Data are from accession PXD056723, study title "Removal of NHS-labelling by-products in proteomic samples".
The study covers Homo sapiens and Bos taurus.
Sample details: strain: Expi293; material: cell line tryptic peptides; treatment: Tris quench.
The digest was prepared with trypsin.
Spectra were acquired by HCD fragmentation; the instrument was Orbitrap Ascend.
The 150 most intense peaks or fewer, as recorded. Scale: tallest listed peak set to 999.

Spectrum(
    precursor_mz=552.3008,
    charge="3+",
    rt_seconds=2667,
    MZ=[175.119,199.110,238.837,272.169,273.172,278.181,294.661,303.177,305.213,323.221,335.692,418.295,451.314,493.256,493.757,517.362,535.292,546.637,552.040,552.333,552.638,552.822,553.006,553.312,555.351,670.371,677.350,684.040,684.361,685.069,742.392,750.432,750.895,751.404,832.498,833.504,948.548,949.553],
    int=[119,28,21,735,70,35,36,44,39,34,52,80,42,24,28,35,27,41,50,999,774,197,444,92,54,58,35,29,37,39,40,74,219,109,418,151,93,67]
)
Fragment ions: 272.169 [y2], 175.119 [y1], 418.295 [b1], 273.172 [y2 iso1], 670.371 [b3], 555.351 [b2], 335.692 [b3^2], 742.392 [y7-NH3], 305.213 [cleaved tag], 278.181 [b2^2], 493.757 [y9^2 iso1], 493.256 [y9^2]
Putative peptide: [TMTpro]-LHDPEGM[Oxidation]GIIPR (prob. 90%)
Modifications: a TMTpro tag on the N-terminus and oxidation on M7 | Chemical formula: C66[13C]7H120N18[15N]2O21S | Calculated mass: 1653.8833 Da | Mass error: -1.7 ppm | Matched intensity: 24% | Measured neutral mass: 1653.881 Da